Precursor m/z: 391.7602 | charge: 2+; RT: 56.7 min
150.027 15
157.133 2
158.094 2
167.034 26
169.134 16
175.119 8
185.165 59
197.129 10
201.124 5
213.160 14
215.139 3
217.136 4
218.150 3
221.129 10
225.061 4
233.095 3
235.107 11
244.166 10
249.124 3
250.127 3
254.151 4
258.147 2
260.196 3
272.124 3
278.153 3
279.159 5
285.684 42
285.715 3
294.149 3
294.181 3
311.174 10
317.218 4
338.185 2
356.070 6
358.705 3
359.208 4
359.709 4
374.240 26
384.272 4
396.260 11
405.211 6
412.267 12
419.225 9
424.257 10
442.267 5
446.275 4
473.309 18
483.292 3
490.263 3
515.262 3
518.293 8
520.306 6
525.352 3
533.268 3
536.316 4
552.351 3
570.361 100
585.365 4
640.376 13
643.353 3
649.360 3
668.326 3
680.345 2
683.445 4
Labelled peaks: y2 at 260.196; y3 at 317.218; y4 at 374.240; y5 at 473.309; y6 at 570.361; y6²⁺ at 285.684; y7 at 683.445; b2 at 213.160; a2 at 185.165; internal-PV-CO at 169.134; internal-PV at 197.129; internal-PVG at 254.151; internal-PVGG at 311.174; internal-PVGGL at 424.257
Call: VLPVGGLK
Posterior probability: 99%
Other possibilities: none found
PTMs: none
Chemical formula: C37H67N9O9
Calculated mass: 781.5062 Da
Precursor mass error: -0.4 ppm
Intensity explained: 55%
Bond coverage: 6 of 7
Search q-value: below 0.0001
Organism: Aquifex aeolicus

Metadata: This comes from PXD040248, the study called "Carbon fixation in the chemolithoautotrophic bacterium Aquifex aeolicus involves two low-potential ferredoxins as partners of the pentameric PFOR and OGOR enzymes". The analysed material came from Aquifex aeolicus. Experimental condition: strain: VF5; material: cells; medium: SME mineral medium with thiosulfate under H2/CO2; time: late exponential phase; extract: total protein extract (5% SDS), S-Trap digestion. Enzymatic digestion was performed using trypsin. Instrument used: Q Exactive. Fragmentation used: HCD.